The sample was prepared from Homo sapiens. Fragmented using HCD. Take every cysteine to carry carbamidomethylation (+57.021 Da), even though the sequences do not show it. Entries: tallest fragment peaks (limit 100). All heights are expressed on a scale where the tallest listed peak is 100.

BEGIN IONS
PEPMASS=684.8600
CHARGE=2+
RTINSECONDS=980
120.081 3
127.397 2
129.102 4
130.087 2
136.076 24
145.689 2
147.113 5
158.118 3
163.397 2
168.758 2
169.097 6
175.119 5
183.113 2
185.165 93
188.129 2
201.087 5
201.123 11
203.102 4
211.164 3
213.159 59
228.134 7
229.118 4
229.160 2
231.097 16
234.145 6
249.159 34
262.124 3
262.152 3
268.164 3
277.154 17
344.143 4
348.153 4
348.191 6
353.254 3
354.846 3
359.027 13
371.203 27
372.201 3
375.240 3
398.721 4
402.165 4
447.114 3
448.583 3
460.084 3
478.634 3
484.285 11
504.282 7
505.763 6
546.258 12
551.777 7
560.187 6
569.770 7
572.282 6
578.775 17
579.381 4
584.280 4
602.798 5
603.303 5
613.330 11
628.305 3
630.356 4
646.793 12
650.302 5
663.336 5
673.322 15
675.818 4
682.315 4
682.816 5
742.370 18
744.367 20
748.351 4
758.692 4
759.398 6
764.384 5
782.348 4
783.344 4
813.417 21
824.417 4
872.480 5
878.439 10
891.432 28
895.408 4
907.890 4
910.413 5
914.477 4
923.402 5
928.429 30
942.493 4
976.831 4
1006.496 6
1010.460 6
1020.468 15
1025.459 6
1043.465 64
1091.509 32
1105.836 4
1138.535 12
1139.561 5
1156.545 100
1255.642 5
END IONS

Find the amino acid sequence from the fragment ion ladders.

Neutral mass 1367.705 Da (precursor m/z 684.8600, 2+).

Reading from the C-terminal end, the y series starts at water plus a proton (19.018):
y1 147.113: +128.095 = K
y2 234.145: +87.032 = S
y3 371.203: +137.058 = H
y4 484.285: +113.082 = L/I
y5 613.330: +129.045 = E
y6 742.370: +129.040 = E
y7 813.417: +71.047 = A
y8 928.429: +115.012 = D
y9 1043.465: +115.036 = D
y10 1156.545: +113.080 = L/I
From the final y ion to the full peptide (MH+): 212.17 = a gap, perhaps L/I + V

Together the steps give (212.17 Da)LDDAEELHSK, with each open stretch written as its mass. Leu and Ile weigh the same, so both are written L.

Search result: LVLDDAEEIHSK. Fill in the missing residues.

212.17 Da is LV, whose residues add up to 212.152.
Total: 1367.693 Da calculated, 1367.705 Da from the precursor.

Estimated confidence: 90%
Annotation:
y(1) 147.11
y(2) 234.15
y(3) 371.20
y(4) 484.29
y(5) 613.33
y(6) 742.37
y(7) 813.42
y(8) 928.43
y(9) 1043.47
y(10) 1156.55
y(10)++ 578.78
y(11)++ 628.31
b(2) 213.16
y(1)-H2O 129.10
y(1)-NH3 130.09
y(9)-H2O 1025.46
y(10)-H2O 1138.54
y(10)-H2O++ 569.77
b(11)-H2O++ 602.80
a(2) 185.17
int. AE 201.09
int. LD-CO 201.12
int. LD 229.12
int. LDD 344.14
b(11)-H2O++ M+1 603.30